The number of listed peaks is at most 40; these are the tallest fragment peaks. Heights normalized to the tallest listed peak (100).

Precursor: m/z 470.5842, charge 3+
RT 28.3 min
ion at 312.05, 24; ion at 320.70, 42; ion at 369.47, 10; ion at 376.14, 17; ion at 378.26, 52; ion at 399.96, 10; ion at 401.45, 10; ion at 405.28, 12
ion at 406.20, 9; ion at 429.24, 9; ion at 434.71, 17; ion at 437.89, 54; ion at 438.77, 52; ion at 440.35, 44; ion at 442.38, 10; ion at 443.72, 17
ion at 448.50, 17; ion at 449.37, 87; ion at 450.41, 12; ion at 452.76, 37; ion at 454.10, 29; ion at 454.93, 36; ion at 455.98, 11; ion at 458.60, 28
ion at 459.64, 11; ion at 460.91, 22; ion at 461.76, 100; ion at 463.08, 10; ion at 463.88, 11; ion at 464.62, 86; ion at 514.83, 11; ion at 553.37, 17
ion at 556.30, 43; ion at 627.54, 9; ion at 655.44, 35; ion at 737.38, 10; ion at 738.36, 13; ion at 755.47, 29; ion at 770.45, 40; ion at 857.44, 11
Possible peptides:
1) [+229.1629]-YYVN[+0.9840]SLQHR (confident)
Modifications: a TMT 6/10/11-plex tag on the N-terminus and deamidation on N4; Error: +0.4 ppm; Intensity explained: 39%; Backbone bonds with an ion: 5 of 8; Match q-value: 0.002; From protein: tRNA (guanosine(18)-2'-O)-methyltransferase TARBP1 (TARBP1, Q13395); Location: 1159-1167; Stretches of unproven order: Y1-Y2, Q7-R9
Interpreted peaks: y3 at 440.35, y4 at 553.37, y5^2 at 320.70, y6 at 755.47, y6^2 at 378.26, b2 at 556.30, b3 at 655.44, b4 at 770.45, b5 at 857.44, b5^2 at 429.24, y6-18 at 737.38, y6-17 at 738.36, precursor-18^3 at 464.62

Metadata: The sample was sourced from Homo sapiens. Sample details: run type: fraction series; strain: Jurkat; material: cells; health: T-cell acute lymphoblastic leukemia cell line; time: 4 hours; tmt channels: vehicle (DMSO) x3, ALV1 1 µM, ALV2 1 µM; fraction: 8. Digest: trypsin. Acquisition details: instrument Orbitrap Fusion Lumos, fragmentation CID. Expect fragment mass errors of up to 0.5 m/z.